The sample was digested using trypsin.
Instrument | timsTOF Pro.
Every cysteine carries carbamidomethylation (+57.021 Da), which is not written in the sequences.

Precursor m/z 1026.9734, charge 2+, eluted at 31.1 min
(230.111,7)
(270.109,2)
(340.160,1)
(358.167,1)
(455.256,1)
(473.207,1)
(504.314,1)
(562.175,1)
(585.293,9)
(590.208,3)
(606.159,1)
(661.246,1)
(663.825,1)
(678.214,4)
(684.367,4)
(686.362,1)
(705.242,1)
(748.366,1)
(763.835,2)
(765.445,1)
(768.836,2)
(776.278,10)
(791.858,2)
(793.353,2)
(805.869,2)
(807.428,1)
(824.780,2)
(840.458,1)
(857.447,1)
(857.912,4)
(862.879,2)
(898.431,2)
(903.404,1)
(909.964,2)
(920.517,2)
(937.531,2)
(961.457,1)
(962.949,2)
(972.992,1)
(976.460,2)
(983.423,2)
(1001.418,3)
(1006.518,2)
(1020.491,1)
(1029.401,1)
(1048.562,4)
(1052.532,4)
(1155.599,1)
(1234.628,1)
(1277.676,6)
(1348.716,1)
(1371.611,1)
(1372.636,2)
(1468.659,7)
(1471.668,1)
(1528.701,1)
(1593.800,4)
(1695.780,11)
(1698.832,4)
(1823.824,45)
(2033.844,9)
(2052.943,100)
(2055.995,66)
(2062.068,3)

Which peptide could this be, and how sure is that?
1) DVDMEDAPKPDGVVGGLQPN (99%)

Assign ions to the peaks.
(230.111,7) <y2>
(270.109,2) <internal-PDG>
(340.160,1) <y3-H2O>
(358.167,1) <y3>
(455.256,1) <unassigned>
(473.207,1) <unassigned>
(504.314,1) <unassigned>
(562.175,1) <unassigned>
(585.293,9) <y6>
(590.208,3) <b5>
(606.159,1) <unassigned>
(661.246,1) <unassigned>
(663.825,1) <unassigned>
(678.214,4) <unassigned>
(684.367,4) <y7>
(686.362,1) <unassigned>
(705.242,1) <b6>
(748.366,1) <unassigned>
(763.835,2) <unassigned>
(765.445,1) <unassigned>
(768.836,2) <unassigned>
(776.278,10) <b7>
(791.858,2) <b16²⁺>
(793.353,2) <unassigned>
(805.869,2) <unassigned>
(807.428,1) <unassigned>
(824.780,2) <unassigned>
(840.458,1) <y9>
(857.447,1) <unassigned>
(857.912,4) <unassigned>
(862.879,2) <unassigned>
(898.431,2) <unassigned>
(903.404,1) <b18-H2O²⁺>
(909.964,2) <unassigned>
(920.517,2) <unassigned>
(937.531,2) <unassigned>
(961.457,1) <unassigned>
(962.949,2) <unassigned>
(972.992,1) <unassigned>
(976.460,2) <unassigned>
(983.423,2) <b9-H2O>
(1001.418,3) <b9>
(1006.518,2) <unassigned>
(1020.491,1) <unassigned>
(1029.401,1) <unassigned>
(1048.562,4) <unassigned>
(1052.532,4) <y11>
(1155.599,1) <unassigned>
(1234.628,1) <unassigned>
(1277.676,6) <y13>
(1348.716,1) <y14>
(1371.611,1) <unassigned>
(1372.636,2) <unassigned>
(1468.659,7) <b14>
(1471.668,1) <unassigned>
(1528.701,1) <unassigned>
(1593.800,4) <unassigned>
(1695.780,11) <b17>
(1698.832,4) <unassigned>
(1823.824,45) <b18>
(2033.844,9) <unassigned>
(2052.943,100) <parent>
(2055.995,66) <unassigned>
(2062.068,3) <unassigned>

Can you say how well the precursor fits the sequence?
theoretical_mz=1026.9808; error=-7.2 ppm.